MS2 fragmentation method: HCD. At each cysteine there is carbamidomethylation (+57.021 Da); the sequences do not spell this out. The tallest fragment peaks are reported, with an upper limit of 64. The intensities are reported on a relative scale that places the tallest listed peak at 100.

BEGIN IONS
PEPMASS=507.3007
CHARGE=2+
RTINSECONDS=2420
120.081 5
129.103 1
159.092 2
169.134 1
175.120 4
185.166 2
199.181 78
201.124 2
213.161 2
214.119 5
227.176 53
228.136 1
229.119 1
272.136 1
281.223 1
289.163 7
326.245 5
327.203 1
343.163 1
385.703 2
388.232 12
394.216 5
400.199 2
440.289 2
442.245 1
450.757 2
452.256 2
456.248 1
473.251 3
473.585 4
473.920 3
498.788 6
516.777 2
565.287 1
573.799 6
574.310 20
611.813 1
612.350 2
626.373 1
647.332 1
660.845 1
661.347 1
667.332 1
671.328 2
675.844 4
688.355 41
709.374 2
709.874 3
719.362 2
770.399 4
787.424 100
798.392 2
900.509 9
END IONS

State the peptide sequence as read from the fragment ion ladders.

Charge 2+ and m/z 507.3007 put the neutral mass of the precursor at 1012.587 Da.

Here is the y series, read from the C-terminus and starting from water plus a proton (19.018):
y1 175.120: +156.102 = R
y2 289.163: +114.043 = N
y3 388.232: +99.069 = V
y4 574.310: +186.078 = W
y5 688.355: +114.045 = N
y6 787.424: +99.069 = V
y7 900.509: +113.085 = L/I
Remainder from the last y ion to MH+: 113.09 = L/I

With a proton (1.007) as the starting point, the b ladder from the N-terminus reads:
b2 227.176: +226.169 = a mass that would fit L/I + L/I
b3 326.245: +99.069 = V
b4 440.289: +114.044 = N
b5 626.373: +186.084 = W
Mass difference, last b ion to MH+ minus H2O: 369.21 = an open gap

IIVNWVNR matches; calculated mass 1012.582 Da. The ladders do not distinguish L from I.

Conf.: 0.99
Identified fragments: {"y1+": 175.120, "y2+": 289.163, "y3+": 388.232, "y4+": 574.310, "y5+": 688.355, "y6+": 787.424, "y6++": 394.216, "y7+": 900.509, "y7++": 450.757, "b2+": 227.176, "b3+": 326.245, "b4+": 440.289, "b5+": 626.373, "y2-NH3+": 272.136, "y5-NH3+": 671.328, "y6-NH3+": 770.399, "y6-NH3++": 385.703, "y7-NH3++": 442.245, "a2+": 199.181, "precursor-NH3++": 498.788, "internal IV-CO": 185.166, "internal IV": 213.161, "internal VN": 214.119, "internal IVN": 327.203, "internal VNW": 400.199, "imm W": 159.092}